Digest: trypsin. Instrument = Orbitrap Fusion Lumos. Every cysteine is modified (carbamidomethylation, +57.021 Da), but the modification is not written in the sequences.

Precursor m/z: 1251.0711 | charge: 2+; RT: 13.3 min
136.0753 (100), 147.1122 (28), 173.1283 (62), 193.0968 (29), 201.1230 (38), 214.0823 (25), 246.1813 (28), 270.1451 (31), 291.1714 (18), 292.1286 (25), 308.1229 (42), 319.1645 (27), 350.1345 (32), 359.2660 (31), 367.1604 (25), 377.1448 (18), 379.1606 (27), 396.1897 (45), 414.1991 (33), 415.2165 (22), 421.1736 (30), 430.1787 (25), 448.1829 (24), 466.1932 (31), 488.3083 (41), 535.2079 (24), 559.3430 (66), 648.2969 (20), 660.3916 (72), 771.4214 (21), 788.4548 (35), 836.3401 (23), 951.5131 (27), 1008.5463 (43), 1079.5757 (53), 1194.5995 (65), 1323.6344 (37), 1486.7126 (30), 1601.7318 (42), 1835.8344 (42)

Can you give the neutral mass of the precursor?
Take the m/z, subtract 1.00728, multiply what remains by 2, and you get 2500.128 Da.

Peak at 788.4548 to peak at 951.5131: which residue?
Measured gap 163.0583 versus residue mass 163.0633: a match to tyrosine (Y).

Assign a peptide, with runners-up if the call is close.
SLSSGYASFDYEDAGYQTAELVK
Probability: 0.99
Alternative assignments: none found

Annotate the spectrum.
136.0753 = immonium Y, 660.3916 = y_6, 559.3430 = y_5, 1194.5995 = y_11, 173.1283 = a_2, 1079.5757 = y_10, 1008.5463 = y_9, 1835.8344 = y_16, 1601.7318 = y_14, 308.1229 = internal SGY, 488.3083 = y_4, 201.1230 = b_2, 1323.6344 = y_12, 788.4548 = y_7, 414.1991 = b_5-H2O, 350.1345 = internal SFD, 359.2660 = y_3, 270.1451 = b_3-H2O, 421.1736 = internal ASFD, 1486.7126 = y_13, 147.1122 = y_1, 246.1813 = y_2, 379.1606 = internal SGYA, 951.5131 = y_8, 292.1286 = internal YQ, 415.2165 = internal TAEL, 771.4214 = y_7-NH3, 648.2969 = b_7-H2O